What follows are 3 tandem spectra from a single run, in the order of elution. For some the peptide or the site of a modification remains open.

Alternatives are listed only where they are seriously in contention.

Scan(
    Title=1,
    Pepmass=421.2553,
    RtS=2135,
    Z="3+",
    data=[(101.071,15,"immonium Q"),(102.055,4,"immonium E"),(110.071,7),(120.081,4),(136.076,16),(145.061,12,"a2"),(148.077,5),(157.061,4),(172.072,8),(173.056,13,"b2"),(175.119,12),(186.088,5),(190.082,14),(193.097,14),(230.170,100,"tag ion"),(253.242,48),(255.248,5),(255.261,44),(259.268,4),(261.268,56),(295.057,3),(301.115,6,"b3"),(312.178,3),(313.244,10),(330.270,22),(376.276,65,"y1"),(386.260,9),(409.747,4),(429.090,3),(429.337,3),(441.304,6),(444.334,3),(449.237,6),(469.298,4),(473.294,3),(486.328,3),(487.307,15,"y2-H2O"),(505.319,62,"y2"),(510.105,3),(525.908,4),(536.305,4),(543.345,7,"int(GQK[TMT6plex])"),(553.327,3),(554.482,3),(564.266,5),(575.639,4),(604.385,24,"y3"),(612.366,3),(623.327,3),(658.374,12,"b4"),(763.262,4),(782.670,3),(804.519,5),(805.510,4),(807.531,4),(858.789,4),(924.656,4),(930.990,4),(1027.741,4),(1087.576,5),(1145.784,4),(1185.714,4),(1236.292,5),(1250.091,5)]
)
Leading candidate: DGQK[TMT6plex]VEK[TMT6plex] [confident]
PTMs: a TMT 6/10/11-plex tag on K4 and a TMT 6/10/11-plex tag on K7
Calculated monoisotopic mass: 1260.7443 Da
Backbone bonds with an ion: 5 of 6
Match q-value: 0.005
Organism: Mytilus galloprovincialis

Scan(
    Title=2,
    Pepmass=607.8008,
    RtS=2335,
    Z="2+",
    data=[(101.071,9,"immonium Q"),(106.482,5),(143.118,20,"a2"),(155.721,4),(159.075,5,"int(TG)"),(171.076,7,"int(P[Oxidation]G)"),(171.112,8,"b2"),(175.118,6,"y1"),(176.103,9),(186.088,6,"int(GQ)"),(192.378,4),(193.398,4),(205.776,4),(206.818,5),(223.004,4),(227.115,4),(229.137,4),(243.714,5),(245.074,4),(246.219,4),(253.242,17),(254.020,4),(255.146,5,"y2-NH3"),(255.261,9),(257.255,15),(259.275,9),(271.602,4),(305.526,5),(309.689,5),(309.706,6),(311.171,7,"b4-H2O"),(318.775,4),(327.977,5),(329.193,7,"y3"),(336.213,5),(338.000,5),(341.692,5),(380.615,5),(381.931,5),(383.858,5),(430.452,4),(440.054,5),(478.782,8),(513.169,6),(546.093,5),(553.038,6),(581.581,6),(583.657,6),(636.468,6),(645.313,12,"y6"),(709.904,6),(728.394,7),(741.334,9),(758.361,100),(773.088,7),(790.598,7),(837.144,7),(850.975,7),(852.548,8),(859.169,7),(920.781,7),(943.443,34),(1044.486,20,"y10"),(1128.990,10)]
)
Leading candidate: GLTGQP[Oxidation]GMQGPR [fairly confident]
PTMs: oxidation on P6
Calculated monoisotopic mass: 1213.5874 Da
Backbone bonds with an ion: 4 of 11
Organism: Mytilus galloprovincialis

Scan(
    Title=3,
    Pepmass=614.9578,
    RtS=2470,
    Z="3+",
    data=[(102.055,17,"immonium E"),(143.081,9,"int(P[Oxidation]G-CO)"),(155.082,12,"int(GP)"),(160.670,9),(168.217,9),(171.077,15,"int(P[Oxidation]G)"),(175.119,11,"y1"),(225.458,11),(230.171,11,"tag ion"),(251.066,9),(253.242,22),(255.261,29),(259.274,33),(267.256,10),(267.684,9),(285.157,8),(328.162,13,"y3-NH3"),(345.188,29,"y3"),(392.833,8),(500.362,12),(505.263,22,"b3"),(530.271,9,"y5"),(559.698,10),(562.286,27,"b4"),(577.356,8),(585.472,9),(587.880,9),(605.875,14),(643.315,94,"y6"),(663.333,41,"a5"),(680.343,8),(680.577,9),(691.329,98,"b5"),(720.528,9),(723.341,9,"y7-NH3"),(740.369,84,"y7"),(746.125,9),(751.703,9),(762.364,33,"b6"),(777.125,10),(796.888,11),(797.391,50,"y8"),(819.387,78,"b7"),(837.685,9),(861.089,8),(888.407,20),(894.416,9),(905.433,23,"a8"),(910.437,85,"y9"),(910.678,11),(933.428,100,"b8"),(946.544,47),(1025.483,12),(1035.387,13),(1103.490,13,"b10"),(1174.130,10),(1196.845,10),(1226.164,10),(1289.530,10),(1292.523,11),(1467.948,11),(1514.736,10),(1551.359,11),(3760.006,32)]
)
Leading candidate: [TMT6plex]-GSMGEAGNP[Oxidation]GPP[Oxidation]GQP[Oxidation]GR [leaning]

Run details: Sample source (organism): Mytilus galloprovincialis. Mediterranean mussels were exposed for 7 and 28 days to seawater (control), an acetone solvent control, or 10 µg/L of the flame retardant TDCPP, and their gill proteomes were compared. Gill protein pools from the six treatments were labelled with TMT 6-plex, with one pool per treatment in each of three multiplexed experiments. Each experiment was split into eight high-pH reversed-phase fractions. Recorded for this sample: run type: fraction series; material: gills; mixed conditions: control, solvent control (acetone) and TDCPP 10 µg/L at 7 and 28 days; extract: high pH reversed-phase peptide fraction; fraction: fraction 2. The enzyme used for digestion was trypsin. Acquisition was done on LTQ Orbitrap Elite.